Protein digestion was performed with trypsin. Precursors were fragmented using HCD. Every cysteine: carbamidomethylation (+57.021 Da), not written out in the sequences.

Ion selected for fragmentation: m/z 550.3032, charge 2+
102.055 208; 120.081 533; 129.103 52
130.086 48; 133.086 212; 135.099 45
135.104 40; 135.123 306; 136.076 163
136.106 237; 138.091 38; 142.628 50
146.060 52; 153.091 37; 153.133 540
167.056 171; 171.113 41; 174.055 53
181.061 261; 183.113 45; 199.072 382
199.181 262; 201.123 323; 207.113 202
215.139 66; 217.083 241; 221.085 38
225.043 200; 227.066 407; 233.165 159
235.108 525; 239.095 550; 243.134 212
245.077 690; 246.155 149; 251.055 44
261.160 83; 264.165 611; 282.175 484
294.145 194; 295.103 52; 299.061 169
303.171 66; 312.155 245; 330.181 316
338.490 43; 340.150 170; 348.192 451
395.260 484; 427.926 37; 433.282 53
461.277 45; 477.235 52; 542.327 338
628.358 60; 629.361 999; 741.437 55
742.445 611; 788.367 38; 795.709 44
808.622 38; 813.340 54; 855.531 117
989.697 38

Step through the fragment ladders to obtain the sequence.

The neutral mass is 1098.592 Da for the 2+ precursor at m/z 550.3032.

For the y series, read from the C-terminus and start from water plus a proton (19.018):
y1 153.133: +134.115 = K(+6.02)
y2 282.175: +129.042 = E
y3 395.260: +113.085 = L/I
y4 542.327: +147.067 = F
y5 629.361: +87.034 = S
y6 742.445: +113.084 = L/I
y7 855.531: +113.086 = L/I
Remainder from the last y ion to MH+: 244.07 = a gap that may be D + E (this step gives no order)

So far the sequence reads [244.07]LLSFLEK[Label:13C(6)], with masses in place of the unread parts. Mass does not tell L from I, so L stands for either.

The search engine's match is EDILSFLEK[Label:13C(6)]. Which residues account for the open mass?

244.07 = ED (calculated 244.070)
The whole peptide comes to 1098.590 Da, against 1098.592 measured.

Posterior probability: 99%
Peak annotations: a1+ (102.055), F immonium (120.081), y1-H2O+ (135.123), y1-NH3+ (136.106), y1+ (153.133), internal LS-H2O (183.113), internal LS (201.123), internal SF-CO (207.113), internal LE-CO (215.139), a2+ (217.083), b2-H2O+ (227.066), internal FL-CO (233.165), internal SF (235.108), internal LE (243.134), b2+ (245.077), internal FL (261.160), y2-H2O+ (264.165), y2+ (282.175), internal LSF-H2O (330.181), b3-H2O+ (340.150), internal LSF (348.192), y3+ (395.260), internal ILSF (461.277), internal SFLE (477.235), y4+ (542.327), y5+ (629.361), y6+ (742.445), y7+ (855.531)